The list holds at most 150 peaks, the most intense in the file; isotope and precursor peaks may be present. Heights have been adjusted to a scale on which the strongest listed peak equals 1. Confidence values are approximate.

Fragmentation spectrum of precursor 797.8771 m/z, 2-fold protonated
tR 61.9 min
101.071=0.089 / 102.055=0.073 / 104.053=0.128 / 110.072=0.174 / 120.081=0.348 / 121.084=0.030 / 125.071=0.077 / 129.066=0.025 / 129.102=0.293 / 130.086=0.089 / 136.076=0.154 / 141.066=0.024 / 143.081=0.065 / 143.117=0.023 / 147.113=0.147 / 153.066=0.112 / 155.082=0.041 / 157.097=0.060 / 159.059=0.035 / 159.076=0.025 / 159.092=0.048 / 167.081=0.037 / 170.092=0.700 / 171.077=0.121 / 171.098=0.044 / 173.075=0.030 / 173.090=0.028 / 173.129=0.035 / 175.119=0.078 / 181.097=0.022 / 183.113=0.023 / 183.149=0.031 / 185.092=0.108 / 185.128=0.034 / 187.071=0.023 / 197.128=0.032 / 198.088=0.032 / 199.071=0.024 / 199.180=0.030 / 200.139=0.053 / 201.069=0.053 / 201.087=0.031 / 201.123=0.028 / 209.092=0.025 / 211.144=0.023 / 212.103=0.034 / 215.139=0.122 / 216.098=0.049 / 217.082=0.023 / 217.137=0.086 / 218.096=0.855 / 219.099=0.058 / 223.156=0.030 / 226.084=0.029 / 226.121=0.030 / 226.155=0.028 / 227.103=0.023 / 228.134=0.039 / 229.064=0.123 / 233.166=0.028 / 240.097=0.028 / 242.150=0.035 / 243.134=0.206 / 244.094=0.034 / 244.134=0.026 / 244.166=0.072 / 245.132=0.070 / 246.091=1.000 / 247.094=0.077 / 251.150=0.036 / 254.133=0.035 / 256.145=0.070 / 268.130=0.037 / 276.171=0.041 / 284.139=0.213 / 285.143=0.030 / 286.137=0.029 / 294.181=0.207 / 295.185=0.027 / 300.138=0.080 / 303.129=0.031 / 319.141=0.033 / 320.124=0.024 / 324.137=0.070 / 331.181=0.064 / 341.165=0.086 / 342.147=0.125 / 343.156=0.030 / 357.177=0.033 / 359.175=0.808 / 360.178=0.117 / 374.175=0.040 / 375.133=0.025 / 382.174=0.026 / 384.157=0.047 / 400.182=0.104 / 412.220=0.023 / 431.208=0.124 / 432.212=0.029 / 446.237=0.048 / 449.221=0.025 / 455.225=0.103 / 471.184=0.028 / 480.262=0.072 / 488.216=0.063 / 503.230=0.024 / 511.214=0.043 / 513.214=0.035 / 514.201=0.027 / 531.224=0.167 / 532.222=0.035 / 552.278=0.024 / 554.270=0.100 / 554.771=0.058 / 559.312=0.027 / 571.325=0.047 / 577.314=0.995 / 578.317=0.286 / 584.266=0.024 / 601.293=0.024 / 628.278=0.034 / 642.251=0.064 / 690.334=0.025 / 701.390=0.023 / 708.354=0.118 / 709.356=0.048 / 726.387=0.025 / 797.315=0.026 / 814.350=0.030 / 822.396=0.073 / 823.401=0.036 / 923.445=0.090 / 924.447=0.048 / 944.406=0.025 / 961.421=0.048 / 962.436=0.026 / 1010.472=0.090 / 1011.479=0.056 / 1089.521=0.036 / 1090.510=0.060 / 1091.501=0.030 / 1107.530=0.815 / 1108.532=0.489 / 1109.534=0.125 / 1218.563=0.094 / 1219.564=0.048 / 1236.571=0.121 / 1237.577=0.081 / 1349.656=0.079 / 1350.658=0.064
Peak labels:
mz,ion
147.113,y1 +K
294.181,y2 +F
480.262,y3 +W
577.314,y4 +P
708.354,y5 +M
822.396,y6 +N
923.445,y7 +T
1010.472,y8 +S
1107.530,y9 +P
554.270,y9 2+
1236.571,y10 +E
1349.656,y11 +L
246.091,b2 +NM
359.175,b3 +L
488.216,b4 +E
129.102,y1-H2O
130.086,y1-NH3
276.171,y2-H2O
1089.521,y9-H2O
1090.510,y9-NH3
1218.563,y10-H2O
229.064,b2-NH3
341.165,b3-H2O
342.147,b3-NH3
218.096,a2
331.181,a3
157.097,internal-PS-CO
167.081,internal-PS-H2O
185.092,internal-PS
198.088,internal-TN-H2O
209.092,internal-EP-H2O
215.139,internal-LE-CO
216.098,internal-TN
217.137,internal-ML-CO
227.103,internal-EP
243.134,internal-LE
245.132,internal-ML
256.145,internal-PW-CO
284.139,internal-PW
303.129,internal-STN
374.175,internal-MLE
400.182,internal-PSTN
431.208,internal-PWF
531.224,internal-PSTNM
628.278,internal-PSTNMP
102.055,E immonium
104.053,M immonium
120.081,F immonium
159.092,W immonium
121.084,F immonium 13C
219.099,a2 13C
244.134,internal-LE 13C
247.094,b2 13C
285.143,internal-PW 13C
295.185,y2 13C
360.178,b3 13C
432.212,internal-PWF 13C
554.771,y9 2+ 13C
578.317,y4 13C
709.356,y5 13C
823.401,y6 13C
924.447,y7 13C
1011.479,y8 13C
1108.532,y9 13C
1109.534,y9 13C2
1219.564,y10-H2O 13C
1237.577,y10 13C
1350.658,y11 13C
Putative peptide: NMLEPSTNMPWFK (high)
Modified residues: none
Monoisotopic mass: 1593.7320 Da
Precursor error: +4.8 ppm
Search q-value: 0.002
Protein: Elongation factor 1-alpha 1 (eEF1alpha1, P08736)
Residues: 200-212
Species: Drosophila melanogaster
Neutral mass: 1593.740 Da
Order not fixed by the main ion series: N1-M2

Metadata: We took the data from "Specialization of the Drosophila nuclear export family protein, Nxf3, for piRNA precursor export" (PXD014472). Sample from Drosophila melanogaster. Cleaved with trypsin. Fragment spectra were generated by HCD and measured on Q Exactive HF.